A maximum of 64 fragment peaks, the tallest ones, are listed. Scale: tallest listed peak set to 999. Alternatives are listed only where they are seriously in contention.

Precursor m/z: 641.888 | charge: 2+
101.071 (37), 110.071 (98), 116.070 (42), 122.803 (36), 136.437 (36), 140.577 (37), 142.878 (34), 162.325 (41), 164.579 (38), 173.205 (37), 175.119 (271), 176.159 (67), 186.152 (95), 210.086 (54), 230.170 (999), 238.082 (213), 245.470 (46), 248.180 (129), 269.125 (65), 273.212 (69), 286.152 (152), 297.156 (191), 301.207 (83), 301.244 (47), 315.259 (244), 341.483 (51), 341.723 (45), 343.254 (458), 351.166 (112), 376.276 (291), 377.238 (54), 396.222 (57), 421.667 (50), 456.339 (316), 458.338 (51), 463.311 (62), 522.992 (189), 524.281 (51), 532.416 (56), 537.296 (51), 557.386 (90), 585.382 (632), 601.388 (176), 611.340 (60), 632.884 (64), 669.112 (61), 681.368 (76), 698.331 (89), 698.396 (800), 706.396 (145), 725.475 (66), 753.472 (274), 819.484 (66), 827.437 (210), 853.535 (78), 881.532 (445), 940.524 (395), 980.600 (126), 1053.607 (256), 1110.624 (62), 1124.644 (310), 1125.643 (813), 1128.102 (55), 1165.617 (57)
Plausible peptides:
1. [TMT6plex]-LLEPAQVQR, 0.99
Formula: C54[13C]4H100N15[15N]O16
Share of listed intensity explained: 58%
Backbone bonds with an ion: 7 of 8
Species: Canis lupus
Measured neutral mass: 1281.761 Da
Order not fixed by the main ion series: P4-A5
Annotated peaks: y1 = 175.119 | y6 = 698.396 | y7 = 827.437 | y8 = 940.524 | b1 = 343.254 | b2 = 456.339 | b3 = 585.382 | b5 = 753.472 | b6 = 881.532 | b7 = 980.600 | y2-NH3 = 286.152 | y6-NH3 = 681.368 | a1 = 315.259 | a3 = 557.386 | a5 = 725.475 | a6 = 853.535 | prec-H2O²⁺ = 632.884 | int(PAQ) = 297.156 | int(PAQV) = 396.222 | int(PAQVQ) = 524.281 | immonium Q = 101.071 | whole tag = 230.170

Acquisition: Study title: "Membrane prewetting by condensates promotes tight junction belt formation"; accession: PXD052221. Material from Canis lupus familiaris was analysed. Sample details: strain: MDCK-II. Enzymatic digestion was performed using trypsin. Measured on Orbitrap Fusion Lumos.